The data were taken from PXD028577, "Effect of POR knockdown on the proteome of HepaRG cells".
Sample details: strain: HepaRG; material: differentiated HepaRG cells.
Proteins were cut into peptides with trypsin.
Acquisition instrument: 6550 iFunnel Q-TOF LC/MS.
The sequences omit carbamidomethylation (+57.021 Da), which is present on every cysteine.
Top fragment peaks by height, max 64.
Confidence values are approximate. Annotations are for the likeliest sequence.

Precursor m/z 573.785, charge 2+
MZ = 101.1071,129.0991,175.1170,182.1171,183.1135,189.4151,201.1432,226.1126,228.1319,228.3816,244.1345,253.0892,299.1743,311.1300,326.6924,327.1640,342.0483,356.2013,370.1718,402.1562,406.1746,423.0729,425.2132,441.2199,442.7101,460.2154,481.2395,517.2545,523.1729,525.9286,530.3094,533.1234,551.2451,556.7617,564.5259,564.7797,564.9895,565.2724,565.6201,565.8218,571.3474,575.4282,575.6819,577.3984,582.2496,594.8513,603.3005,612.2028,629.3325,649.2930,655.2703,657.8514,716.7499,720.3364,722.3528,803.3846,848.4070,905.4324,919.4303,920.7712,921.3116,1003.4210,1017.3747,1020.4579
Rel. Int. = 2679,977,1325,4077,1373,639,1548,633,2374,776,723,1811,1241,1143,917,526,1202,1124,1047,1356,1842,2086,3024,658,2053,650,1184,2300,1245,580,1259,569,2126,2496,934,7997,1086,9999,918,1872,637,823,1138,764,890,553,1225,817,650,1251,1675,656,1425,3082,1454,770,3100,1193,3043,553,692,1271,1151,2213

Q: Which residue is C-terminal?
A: R (arginine).

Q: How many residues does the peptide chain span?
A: 10 residues.

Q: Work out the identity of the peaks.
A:
| m/z | ion |
|---|---|
| 565.2724 | p-NH3²⁺ |
| 564.7797 | p-H2O²⁺ |
| 848.4070 | y7 |
| 720.3364 | y6 |
| 919.4303 | y8 |
| 425.2132 | y3 |
| 228.1319 | b2 |
| 722.3528 | b7 |
| 175.1170 | y1 |
| 649.2930 | y5 |
| 299.1743 | b3 |
| 481.2395 | b5-NH3 |
| 460.2154 | y8²⁺ |

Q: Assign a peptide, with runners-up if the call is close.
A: QVAQASHSYR
Est. probability: 0.99

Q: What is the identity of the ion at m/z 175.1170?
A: Assignment for m/z 175.1170: y1, i.e. the last residue (R), charge 1+.

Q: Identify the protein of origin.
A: Protein SCO2 homolog, mitochondrial (SCO2, O43819), residues 197 to 206.

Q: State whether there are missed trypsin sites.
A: None present.